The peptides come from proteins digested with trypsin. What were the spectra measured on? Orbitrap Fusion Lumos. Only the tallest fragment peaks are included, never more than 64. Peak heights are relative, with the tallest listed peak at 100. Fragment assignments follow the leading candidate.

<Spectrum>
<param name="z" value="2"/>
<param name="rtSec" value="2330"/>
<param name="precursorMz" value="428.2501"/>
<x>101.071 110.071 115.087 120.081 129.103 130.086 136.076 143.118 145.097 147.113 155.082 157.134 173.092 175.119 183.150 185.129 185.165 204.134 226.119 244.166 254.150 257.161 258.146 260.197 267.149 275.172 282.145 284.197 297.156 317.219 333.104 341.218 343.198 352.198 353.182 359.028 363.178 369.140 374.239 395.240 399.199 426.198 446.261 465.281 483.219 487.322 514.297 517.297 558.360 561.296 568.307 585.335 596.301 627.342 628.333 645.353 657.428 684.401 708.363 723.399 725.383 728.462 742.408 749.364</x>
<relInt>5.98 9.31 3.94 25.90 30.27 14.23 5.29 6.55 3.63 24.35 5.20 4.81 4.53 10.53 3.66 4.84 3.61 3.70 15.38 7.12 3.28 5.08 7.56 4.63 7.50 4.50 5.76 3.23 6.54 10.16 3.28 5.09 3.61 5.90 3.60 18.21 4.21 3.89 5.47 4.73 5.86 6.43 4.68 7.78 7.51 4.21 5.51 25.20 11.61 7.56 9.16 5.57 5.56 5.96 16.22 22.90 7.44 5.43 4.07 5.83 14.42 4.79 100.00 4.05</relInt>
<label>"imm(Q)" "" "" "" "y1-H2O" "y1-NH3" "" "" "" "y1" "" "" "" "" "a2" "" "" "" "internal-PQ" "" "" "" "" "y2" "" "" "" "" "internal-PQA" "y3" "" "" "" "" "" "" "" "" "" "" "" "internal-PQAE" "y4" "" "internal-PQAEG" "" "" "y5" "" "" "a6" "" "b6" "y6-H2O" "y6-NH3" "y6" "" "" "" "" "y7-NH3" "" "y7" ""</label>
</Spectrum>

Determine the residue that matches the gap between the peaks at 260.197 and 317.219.
The observed gap, 57.022, agrees with the residue mass of glycine (G), 57.021.

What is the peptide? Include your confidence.
IPQAEGIK
Reliability: 99%
Probable second peptide in the scan: QAVALVQK (2+, m/z 428.77): y2 = 275.172 | y3 = 374.239 | y4 = 487.322 | y5 = 558.360 | y6 = 657.428 | y7 = 728.462